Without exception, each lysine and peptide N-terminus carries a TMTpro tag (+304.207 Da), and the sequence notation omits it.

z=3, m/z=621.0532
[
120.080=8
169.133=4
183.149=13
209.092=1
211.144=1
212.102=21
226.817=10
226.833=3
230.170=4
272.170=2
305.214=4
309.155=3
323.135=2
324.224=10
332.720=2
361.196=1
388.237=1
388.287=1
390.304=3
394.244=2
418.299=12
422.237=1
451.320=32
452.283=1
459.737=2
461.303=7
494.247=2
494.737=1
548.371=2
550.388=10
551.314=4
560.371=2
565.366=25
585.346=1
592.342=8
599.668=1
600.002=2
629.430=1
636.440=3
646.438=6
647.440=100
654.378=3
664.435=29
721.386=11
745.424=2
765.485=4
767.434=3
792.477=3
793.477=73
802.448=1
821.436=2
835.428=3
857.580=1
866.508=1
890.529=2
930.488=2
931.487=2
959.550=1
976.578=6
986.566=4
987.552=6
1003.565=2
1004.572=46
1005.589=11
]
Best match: LFVEPNPIPVK
Probability correct: 99%
Also possible: nothing close
PTMs: only the fixed ones; Elemental formula: C77[13C]14H147N15[15N]4O21; Theoretical neutral mass: 1860.1370 Da; Mass error: +0.4 ppm; Matched intensity: 78%; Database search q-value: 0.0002; Measured neutral mass: 1860.138 Da; Residues whose order the peaks leave open: P7-I8
Explained peaks:
120.08	imm F
183.15	int(PI-CO)
211.14	int(PI)
212.10	int(PN)
305.21	tag ion
309.16	int(PNP)
324.22	y3^2
390.30	a1
418.30	b1
422.24	int(PNPI)
451.32	y1
550.39	y2
565.37	b2
629.43	y3-H2O
636.44	a3
647.44	y3
664.44	b3
765.49	a4
793.48	b4
857.58	y5
890.53	b5
976.58	a6
986.57	b6-H2O
987.55	b6-NH3
1004.57	b6

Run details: Digestion of the proteins employed trypsin. The peptides were measured on Orbitrap Fusion Lumos.